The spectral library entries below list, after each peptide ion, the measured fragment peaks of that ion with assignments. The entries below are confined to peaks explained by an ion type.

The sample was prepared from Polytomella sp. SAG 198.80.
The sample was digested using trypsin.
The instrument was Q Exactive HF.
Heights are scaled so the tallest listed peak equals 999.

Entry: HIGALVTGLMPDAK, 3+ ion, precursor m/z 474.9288
110.071 94 immonium H
129.102 115 y1-18
147.112 86 y1
201.122 239 y2-17
218.149 177 y2
223.154 78 a2
251.148 118 b2
315.165 193 y3-18
333.176 80 y3
379.206 408 b4
430.228 858 y4
464.295 129 a5
492.290 999 b5
561.269 430 y5
563.363 98 a6
591.355 383 b6
731.375 259 y7
Probability: 0.99

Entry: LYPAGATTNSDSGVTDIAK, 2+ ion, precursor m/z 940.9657
129.103 41 y1-18
136.076 32 immonium Y
141.103 23 int. PA-28
147.113 26 y1
169.097 31 int. PA
201.124 13 y2-17
218.150 47 y2
226.119 57 int. PAG
249.159 63 a2
277.155 30 b2
297.157 81 int. PAGA
331.234 45 y3
398.201 33 int. PAGAT
446.261 43 y4
547.308 64 y5
703.391 123 y7
790.427 270 y8
793.883 195 y17-18(2+)
802.896 314 y17(2+)
992.479 460 y10
1106.525 606 y11
1207.568 578 y12
1308.629 999 y13
1379.650 175 y14
1436.679 777 y15
1507.721 239 y16
1604.764 209 y17
Probability: 0.99

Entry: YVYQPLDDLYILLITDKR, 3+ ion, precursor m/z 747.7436
136.075 182 immonium Y
175.118 49 y1
183.149 44 int. PL-28
211.144 30 int. PL
227.174 17 int. IL
235.144 184 a2
263.138 96 b2
292.128 78 int. YQ
303.213 172 y2
326.169 63 int. PLD
339.202 34 int. QPL
344.144 48 int. LDD
391.197 41 int. VYQ
426.202 19 b3
441.197 166 int. PLDD
454.228 42 int. QPLD
519.288 60 y4
554.283 102 int. PLDDL
632.366 244 y5
717.342 236 int. PLDDLY
745.443 659 y6
844.481 240 y14(2+)
858.540 636 y7
899.516 130 y15-18(2+)
971.620 650 y8
1134.681 999 y9
1247.761 282 y10
1477.811 780 y12
1687.940 806 y14
Probability: 0.99

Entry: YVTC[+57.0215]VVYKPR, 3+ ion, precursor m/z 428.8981
136.076 356 immonium Y
175.119 197 y1
201.123 55 int. VT
235.143 163 a2
255.147 42 y2-17
272.172 104 y2
292.167 40 int. YK
343.143 46 int. VTC[+57.0215]-18
361.155 57 int. VTC[+57.0215]
400.268 141 y3
461.256 66 y7(2+)
511.779 58 y8(2+)
563.333 667 y4
662.399 999 y5
761.469 869 y6
921.493 208 y7
Probability: 0.99

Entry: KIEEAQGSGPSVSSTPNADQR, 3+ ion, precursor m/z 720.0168
175.119 14 y1
303.178 174 y2
342.159 15 y6-17(2+)
350.672 66 y6(2+)
398.167 21 int. PNAD
418.206 18 y3
489.241 28 y4
500.269 28 b4
534.255 15 b11-17(2+)
571.311 50 b5
583.292 46 b12-18(2+)
586.263 18 y5-17
603.283 85 y5
683.311 63 y6-17
700.338 999 y6
756.379 78 b7
801.383 200 y7
843.414 182 b8
882.424 66 b9-18
888.417 414 y8
900.441 262 b9
957.432 86 y9-18
975.449 953 y9
1066.515 397 b11-18
1074.520 68 y10
1084.517 217 b11
1161.544 77 y11
Probability: 0.99